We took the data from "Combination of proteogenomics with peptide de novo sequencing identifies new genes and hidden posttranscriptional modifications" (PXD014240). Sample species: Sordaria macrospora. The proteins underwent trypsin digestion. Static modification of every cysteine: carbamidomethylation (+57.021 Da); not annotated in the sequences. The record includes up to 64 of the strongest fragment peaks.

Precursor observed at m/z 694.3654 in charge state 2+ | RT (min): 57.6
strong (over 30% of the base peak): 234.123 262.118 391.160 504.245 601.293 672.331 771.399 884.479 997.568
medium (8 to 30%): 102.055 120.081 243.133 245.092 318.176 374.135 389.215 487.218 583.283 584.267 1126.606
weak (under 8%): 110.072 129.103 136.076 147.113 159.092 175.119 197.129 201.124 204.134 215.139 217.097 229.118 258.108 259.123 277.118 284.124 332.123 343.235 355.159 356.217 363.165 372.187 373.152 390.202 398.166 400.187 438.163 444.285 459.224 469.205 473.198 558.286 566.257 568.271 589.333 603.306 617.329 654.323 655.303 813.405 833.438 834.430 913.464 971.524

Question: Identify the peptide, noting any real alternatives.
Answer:
* NFEIIVAPDANGK, probability 99%

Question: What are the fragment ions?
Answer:
601.293: y6
391.160: b3
262.118: b2
771.399: y8
672.331: y7
884.479: b8
234.123: a2
504.245: b4
997.568: y10
120.081: Imm-F
245.092: b2-NH3
389.215: y4
1126.606: y11
584.267: y6-NH3
318.176: y3
583.283: y6-H2O
243.133: int EI
487.218: b4-NH3
374.135: b3-NH3
102.055: Imm-E
215.139: int EI-CO
398.166: int PDAN
277.118: int FE
373.152: b3-H2O
655.303: y7-NH3
617.329: b5
284.124: int APD
372.187: y4-NH3
129.103: y1-H2O
147.113: y1
654.323: y7-H2O
204.134: y2
363.165: a3
356.217: int EII
589.333: a5
390.202: int FEI
355.159: int APDA
Further peaks fit a co-eluting peptide: AGEIENFTGVNDPYETPVK [z=3] - b3 258.108, y3 343.235, y4 444.285, y7 833.438